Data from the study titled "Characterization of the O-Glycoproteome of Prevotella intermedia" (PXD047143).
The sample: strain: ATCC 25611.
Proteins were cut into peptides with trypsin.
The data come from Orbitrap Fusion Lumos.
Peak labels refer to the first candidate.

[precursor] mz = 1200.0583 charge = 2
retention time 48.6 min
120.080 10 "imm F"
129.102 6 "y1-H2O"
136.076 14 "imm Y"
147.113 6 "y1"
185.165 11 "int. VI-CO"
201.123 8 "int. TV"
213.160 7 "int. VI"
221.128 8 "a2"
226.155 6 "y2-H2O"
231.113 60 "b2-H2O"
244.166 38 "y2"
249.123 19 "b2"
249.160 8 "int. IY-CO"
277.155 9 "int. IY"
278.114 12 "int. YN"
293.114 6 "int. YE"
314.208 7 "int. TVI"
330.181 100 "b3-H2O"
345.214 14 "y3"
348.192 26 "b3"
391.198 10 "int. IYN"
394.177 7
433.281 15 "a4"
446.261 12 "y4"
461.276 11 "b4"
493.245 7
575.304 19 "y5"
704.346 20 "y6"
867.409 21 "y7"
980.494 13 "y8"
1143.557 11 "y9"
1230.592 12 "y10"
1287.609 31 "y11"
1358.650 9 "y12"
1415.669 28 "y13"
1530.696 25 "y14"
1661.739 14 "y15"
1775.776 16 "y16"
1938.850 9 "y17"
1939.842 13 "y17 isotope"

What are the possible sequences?
1. FTVIYNMDGAGSYLYEETTPK - 0.99

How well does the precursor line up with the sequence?
Since the calculated m/z is 1200.0592, the error works out to -0.8 ppm.

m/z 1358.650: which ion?
The signal at m/z 1358.650 corresponds to y12, namely the last 12 residues (AGSYLYEETTPK), charge 1+.